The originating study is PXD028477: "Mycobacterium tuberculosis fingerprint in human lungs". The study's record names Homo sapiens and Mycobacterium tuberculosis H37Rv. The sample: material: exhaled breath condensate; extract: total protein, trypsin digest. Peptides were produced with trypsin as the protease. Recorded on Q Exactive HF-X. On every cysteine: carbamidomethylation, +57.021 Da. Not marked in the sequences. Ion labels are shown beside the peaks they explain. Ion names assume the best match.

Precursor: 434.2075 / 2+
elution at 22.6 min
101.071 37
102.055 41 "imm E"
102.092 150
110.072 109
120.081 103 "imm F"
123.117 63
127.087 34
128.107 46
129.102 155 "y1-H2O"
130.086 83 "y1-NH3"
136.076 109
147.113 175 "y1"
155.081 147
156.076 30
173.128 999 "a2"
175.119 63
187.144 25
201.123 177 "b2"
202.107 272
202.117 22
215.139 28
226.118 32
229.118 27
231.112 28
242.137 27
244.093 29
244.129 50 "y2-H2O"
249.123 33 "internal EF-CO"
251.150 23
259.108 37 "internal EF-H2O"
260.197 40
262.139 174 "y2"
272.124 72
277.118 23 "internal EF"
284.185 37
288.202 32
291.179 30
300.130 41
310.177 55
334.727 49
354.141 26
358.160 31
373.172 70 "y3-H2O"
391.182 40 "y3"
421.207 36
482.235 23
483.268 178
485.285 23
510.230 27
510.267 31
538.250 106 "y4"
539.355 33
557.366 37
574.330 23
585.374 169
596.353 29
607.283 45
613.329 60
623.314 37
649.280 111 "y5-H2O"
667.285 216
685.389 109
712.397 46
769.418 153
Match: SLEFEDK, almost certain, 99%
Modified residues: none
Chemical formula: C38H58N8O15
Calculated mass: 866.4022 Da
Mass error: -2.0 ppm
Matched intensity: 44%
Bonds covered: 5 of 6
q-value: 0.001
From protein: Mycoketide-CoA synthase (pks12, I6XD69)
Stretches of unproven order: S1-L2